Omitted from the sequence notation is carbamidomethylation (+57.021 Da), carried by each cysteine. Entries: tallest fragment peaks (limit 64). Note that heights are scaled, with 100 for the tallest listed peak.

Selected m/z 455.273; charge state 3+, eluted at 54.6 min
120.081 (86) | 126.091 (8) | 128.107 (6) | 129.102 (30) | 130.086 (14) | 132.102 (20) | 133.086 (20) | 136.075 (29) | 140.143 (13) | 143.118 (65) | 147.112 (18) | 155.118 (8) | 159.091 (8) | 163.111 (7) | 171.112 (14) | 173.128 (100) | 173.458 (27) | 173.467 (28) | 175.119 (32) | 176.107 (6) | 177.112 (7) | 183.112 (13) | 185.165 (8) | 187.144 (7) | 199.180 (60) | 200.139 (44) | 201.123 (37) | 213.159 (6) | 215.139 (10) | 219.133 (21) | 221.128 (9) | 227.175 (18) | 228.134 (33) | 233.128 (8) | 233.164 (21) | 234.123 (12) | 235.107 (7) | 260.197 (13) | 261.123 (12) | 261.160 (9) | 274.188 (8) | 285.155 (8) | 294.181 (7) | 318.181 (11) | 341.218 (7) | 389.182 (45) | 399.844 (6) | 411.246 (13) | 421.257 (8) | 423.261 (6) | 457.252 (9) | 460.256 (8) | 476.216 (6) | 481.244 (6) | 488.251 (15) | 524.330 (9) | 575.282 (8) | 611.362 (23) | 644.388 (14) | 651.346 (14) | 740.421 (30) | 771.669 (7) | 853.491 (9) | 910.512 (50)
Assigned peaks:
- y1, 175.119
- y2, 274.188
- y3, 411.246
- y4, 524.330
- y5, 611.362
- y7, 853.491
- y8, 910.512
- b2, 227.175
- b3, 341.218
- a2, 199.180
Interpretation: ILNLGLESLHVR (99%)
PTMs: none; Monoisotopic mass: 1362.7983 Da; Matched intensity: 19%; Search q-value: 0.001; Neutral mass: 1362.797 Da; Termini: one end was not made by the enzyme

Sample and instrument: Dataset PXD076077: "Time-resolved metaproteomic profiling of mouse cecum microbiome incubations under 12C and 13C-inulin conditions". Cecal microbial cells incubated anaerobically at 37 °C in 10-fold diluted Gifu medium with 4 g/l inulin or U-13C-inulin; proteins trypsin-digested; label-free DDA LC-MS/MS on Orbitrap Fusion. Proteins were digested with trypsin. Precursors were fragmented using HCD; instrument: Orbitrap Fusion.